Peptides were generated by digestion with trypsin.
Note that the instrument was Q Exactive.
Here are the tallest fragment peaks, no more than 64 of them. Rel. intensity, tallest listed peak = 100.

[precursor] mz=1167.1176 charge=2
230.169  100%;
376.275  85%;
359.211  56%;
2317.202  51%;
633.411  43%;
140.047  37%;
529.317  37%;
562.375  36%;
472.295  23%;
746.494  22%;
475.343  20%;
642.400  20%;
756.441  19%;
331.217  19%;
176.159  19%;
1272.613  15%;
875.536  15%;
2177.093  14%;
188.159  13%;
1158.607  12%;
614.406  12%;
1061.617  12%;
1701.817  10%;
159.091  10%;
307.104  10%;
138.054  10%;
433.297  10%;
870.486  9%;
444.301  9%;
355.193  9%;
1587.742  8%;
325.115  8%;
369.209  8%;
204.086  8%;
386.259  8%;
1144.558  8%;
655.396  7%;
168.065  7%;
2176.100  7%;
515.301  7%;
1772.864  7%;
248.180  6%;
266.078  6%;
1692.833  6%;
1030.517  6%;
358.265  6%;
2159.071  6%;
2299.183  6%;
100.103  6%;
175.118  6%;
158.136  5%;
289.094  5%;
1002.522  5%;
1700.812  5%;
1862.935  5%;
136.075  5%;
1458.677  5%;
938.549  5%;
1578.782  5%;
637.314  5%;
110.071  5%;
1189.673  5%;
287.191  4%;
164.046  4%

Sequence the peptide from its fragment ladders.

With m/z 1167.1176 and charge 2+, the precursor has a neutral mass of 2332.221 Da.

From a start of water plus a proton (19.018), the y ions read from the C-terminal end:
y1 376.275: +357.257 = K(+229.16)
y2 475.343: +99.068 = V
y3 562.375: +87.032 = S
y4 633.411: +71.036 = A
y5 746.494: +113.083 = L/I
y6 875.536: +129.042 = E
y7 1061.617: +186.081 = W
y8 1189.673: +128.056 = Q
From: last y ion; to: whole peptide (MH+); difference: 1143.55 = an unresolved gap

b-ion ladder, read starting at the N-terminus, from a single proton (1.007):
b1 359.211: +358.204 = E with the terminal +229.16
b2 472.295: +113.084 = L/I
b3 529.317: +57.022 = G
b4 642.400: +113.083 = L/I
b5 756.441: +114.041 = N
b6 870.486: +114.045 = N
b7 1030.517: +160.031 = C(+57.02)
b8 1144.558: +114.041 = N
b9 1272.613: +128.055 = Q
b11 1587.742: +315.129 = tentatively E + W, order unknown
b12 1700.812: +113.070 = L/I

We match the spectrum to (+229.16)-ELGLNNC(+57.02)NQWEIASVK(+229.16), calculated mass 2332.225 Da. The ladders do not distinguish L from I.

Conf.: firm
Ion assignments:
W immonium	159.091
cleaved tag	230.169
a1	331.217
y1-H2O	358.265
b1	359.211
y1	376.275
a2	444.301
b2	472.295
y2	475.343
b3	529.317
y3	562.375
a4	614.406
y4	633.411
b4	642.400
y5	746.494
b5	756.441
b6	870.486
y6	875.536
a7	1002.522
b7	1030.517
y7	1061.617
b8	1144.558
prec-NH3^2	1158.607
y8	1189.673
b9	1272.613
b11	1587.742
b12	1700.812